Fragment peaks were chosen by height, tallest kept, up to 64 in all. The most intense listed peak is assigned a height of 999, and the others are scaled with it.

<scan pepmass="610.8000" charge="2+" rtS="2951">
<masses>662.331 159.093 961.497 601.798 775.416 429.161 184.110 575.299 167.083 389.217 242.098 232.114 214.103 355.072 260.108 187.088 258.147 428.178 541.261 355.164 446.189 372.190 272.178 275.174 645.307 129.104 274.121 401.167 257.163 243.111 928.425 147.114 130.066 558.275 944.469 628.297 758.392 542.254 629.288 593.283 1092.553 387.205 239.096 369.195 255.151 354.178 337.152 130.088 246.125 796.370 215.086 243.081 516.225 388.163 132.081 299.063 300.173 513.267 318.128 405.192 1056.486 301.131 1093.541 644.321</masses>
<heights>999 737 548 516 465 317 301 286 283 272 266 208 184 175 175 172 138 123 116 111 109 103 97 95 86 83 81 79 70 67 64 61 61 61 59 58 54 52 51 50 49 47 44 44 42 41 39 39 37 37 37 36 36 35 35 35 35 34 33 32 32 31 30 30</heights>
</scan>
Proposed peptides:
1. QMWLSWNQK, 99%
Intensity explained: 77%
Bonds covered: 7 of 8
Protein: Perilipin-3 (PLIN3, O60664)
Position in protein: 299-307
Observed mass: 1219.585 Da
Peak labels: 129.10 (y1-H2O) | 130.09 (y1-NH3) | 147.11 (y1) | 159.09 (imm(W)) | 232.11 (a2) | 242.10 (b2-H2O) | 243.08 (b2-NH3) | 243.11 (int(NQ)) | 246.13 (int(SW-CO)) | 257.16 (y2-H2O) | 258.15 (y2-NH3) | 260.11 (b2) | 272.18 (int(WL-CO)) | 274.12 (int(SW)) | 275.17 (y2) | 300.17 (int(WL)) | 301.13 (int(WN)) | 318.13 (int(MW)) | 369.20 (int(WLS-H2O)) | 372.19 (y3-NH3) | 387.21 (int(WLS)) | 388.16 (int(SWN)) | 389.22 (y3) | 428.18 (b3-H2O) | 429.16 (b3-NH3) | 446.19 (b3) | 516.23 (int(SWNQ)) | 541.26 (b4-H2O) | 558.28 (y4-NH3) | 575.30 (y4) | 601.80 (parent-H2O++) | 628.30 (b5-H2O) | 644.32 (y5-H2O) | 645.31 (y5-NH3) | 662.33 (y5) | 758.39 (y6-NH3) | 775.42 (y6) | 928.43 (b7-H2O) | 944.47 (y7-NH3) | 961.50 (y7) | 1056.49 (b8-H2O)

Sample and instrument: Source organism: Homo sapiens. For these spectra the fragmentation method was HCD.